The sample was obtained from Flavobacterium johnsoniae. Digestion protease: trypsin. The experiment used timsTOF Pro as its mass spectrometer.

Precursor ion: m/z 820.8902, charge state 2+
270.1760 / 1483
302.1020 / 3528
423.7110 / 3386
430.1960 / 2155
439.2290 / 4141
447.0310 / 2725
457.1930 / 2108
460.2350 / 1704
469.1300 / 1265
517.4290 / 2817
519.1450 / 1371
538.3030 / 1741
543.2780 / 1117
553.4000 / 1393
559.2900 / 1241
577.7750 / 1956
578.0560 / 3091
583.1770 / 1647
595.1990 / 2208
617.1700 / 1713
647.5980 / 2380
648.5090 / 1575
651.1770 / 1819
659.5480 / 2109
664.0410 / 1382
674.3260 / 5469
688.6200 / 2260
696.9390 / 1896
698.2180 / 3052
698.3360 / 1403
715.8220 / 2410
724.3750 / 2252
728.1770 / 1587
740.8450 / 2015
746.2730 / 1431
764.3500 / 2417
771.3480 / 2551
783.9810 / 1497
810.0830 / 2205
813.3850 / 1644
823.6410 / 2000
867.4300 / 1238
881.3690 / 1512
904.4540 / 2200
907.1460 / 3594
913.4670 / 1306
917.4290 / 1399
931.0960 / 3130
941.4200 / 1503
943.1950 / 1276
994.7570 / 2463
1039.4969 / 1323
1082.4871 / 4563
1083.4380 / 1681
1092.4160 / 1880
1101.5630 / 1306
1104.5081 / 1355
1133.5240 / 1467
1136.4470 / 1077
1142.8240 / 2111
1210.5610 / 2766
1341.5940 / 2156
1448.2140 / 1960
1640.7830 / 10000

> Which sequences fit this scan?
{"IVSMGADDQWVYTR": "very strong"}

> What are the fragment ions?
{"y3": 439.2290, "y4": 538.3030, "y5": 724.3750, "y8": 1082.4871, "y10": 1210.5610, "y11": 1341.5940, "y13²⁺": 764.3500, "b6": 559.2900, "b7": 674.3260, "b8-H2O": 771.3480, "parent": 1640.7830}

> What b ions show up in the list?
b6 and b7.

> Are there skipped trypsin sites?
Zero missed sites.

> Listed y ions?
y3, y4, y5, y8, y10, y11 and y13.